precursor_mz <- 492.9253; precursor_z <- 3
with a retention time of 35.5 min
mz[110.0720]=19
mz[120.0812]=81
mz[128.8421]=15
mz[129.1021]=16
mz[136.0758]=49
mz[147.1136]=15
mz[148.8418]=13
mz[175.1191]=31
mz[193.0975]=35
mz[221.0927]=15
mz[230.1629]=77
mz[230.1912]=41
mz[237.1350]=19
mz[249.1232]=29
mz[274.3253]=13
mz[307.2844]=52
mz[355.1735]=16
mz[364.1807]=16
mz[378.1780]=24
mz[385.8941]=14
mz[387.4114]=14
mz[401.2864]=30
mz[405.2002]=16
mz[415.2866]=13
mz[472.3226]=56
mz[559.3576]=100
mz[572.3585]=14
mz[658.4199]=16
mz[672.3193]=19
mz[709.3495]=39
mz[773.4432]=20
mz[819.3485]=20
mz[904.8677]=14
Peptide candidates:
1. GYVHTNM(+15.99)VSAILR (prob. 99%)
PTMs: oxidation on M7 | Calculated monoisotopic mass: 1475.7555 Da | Error: -1.0 ppm | Precursor neutral mass: 1475.754 Da
Fragment annotation: 175.12 [y1]; 401.29 [y3]; 472.32 [y4]; 559.36 [y5]; 658.42 [y6]; 221.09 [b2]; 672.32 [b6]; 819.35 [b7]; 193.10 [a2]; 237.14 [int(VH)]; 110.07 [imm. H]; 136.08 [imm. Y]

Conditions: Species sampled: Ixodes ricinus. The study asks whether mouse blood proteins taken up by Ixodes ricinus larvae persist through moulting into nymphs and during later starvation, which is relevant to alpha-Gal sensitisation by ticks. Larvae were fed on mice and moulted into nymphs, and pooled nymphs were analysed at 0, 10 and 20 weeks of starvation. Unfed larvae served as the negative control. Recorded for this sample: material: whole tick protein extract (pooled ticks). enzyme=trypsin. The measurements used Q Exactive HF as the mass spectrometer and HCD for fragmentation.